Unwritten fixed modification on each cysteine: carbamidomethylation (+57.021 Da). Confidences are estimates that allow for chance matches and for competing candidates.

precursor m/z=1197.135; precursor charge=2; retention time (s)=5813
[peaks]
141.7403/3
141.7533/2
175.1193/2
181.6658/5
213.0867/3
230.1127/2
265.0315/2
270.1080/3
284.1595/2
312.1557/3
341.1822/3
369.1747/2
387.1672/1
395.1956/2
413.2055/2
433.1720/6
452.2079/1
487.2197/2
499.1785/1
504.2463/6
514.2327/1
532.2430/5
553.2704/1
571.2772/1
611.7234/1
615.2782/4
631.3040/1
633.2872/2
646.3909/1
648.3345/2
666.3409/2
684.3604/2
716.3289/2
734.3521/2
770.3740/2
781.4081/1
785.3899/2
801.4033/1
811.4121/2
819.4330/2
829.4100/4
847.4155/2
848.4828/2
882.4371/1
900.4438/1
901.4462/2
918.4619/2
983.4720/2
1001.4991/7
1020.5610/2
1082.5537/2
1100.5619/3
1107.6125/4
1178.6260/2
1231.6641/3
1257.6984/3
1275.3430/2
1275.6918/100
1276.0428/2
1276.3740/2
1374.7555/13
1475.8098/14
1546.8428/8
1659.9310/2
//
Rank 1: YGPDVTTLATVPASATTTASLVTR
Estimated confidence: 0.99
PTMs: none; Chemical formula: C104H173N27O37; Explained intensity: 78%; Backbone bonds with an ion: 14 of 23; From protein: Nicotinate-nucleotide pyrophosphorylase [carboxylating] (nadC, P9WJJ7); Protein's organism: Mycobacterium tuberculosis; Neutral mass: 2392.255 Da; Order taken from the database: Y1-D4, A15-T16, A19-T23
Ions assigned:
175.12: y1+
646.39: y6+
848.48: y8+
1020.56: y10+
1107.61: y11+
1178.63: y12+
1275.69: y13+
1374.76: y14+
1475.81: y15+
1546.84: y16+
1659.93: y17+
433.17: b4+
532.24: b5+
633.29: b6+
847.42: b8+
918.46: b9+
1257.70: y13-H2O+
514.23: b5-H2O+
615.28: b6-H2O+
716.33: b7-H2O+
829.41: b8-H2O+
900.44: b9-H2O+
1001.50: b10-H2O+
1100.56: b11-H2O+
504.25: a5+
213.09: int. PD
230.11: int. ASA
270.11: int. GPD
312.16: int. PDV
369.17: int. GPDV
413.21: int. PDVT
901.45: b9-H2O+ isotope

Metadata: The sample analysed here came from Mycobacterium tuberculosis H37Rv. Proteolysis was carried out with trypsin. Acquisition instrument: Orbitrap Eclipse.